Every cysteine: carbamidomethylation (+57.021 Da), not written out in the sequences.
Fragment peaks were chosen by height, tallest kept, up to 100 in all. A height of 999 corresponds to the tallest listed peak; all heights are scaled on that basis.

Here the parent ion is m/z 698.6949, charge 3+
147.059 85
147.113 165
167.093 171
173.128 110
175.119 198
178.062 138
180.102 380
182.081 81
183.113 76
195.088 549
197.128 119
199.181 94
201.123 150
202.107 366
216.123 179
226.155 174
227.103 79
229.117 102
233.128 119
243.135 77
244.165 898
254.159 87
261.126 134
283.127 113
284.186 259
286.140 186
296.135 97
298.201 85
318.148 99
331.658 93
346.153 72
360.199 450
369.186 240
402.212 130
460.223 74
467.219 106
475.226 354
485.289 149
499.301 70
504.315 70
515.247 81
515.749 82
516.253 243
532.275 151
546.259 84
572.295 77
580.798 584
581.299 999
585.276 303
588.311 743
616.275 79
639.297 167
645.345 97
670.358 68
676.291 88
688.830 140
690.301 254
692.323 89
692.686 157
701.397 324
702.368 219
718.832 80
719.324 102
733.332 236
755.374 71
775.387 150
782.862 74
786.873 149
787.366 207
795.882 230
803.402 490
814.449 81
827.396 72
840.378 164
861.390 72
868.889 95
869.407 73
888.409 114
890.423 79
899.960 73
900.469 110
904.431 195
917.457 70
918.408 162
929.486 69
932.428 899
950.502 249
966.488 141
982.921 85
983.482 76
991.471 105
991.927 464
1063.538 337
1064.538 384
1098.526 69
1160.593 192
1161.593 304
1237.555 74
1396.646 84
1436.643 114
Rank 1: GHTELYRGAEYVVDFLPK
Estimated confidence: very likely
Mods: none; Explained intensity: 21%; Bond coverage: 8 of 17; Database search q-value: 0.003
Explained peaks: y1 = 147.113; a2 = 167.093; b2 = 195.088; y2-H2O = 226.155; y2 = 244.165; b3 = 296.135; y4 = 504.315; b11²⁺ = 639.297; b12²⁺ = 688.830; p-H2O³⁺ = 692.686; y6-NH3 = 701.397; b14-H2O²⁺ = 786.873; b14-NH3²⁺ = 787.366; b14²⁺ = 795.882; b15²⁺ = 869.407; y15²⁺ = 899.960; y15²⁺ isotope = 900.469; b16-NH3²⁺ = 917.457; y16²⁺ = 950.502

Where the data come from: Peptides were generated by digestion with trypsin. Fragmentation by HCD; spectra measured on Q Exactive HF-X.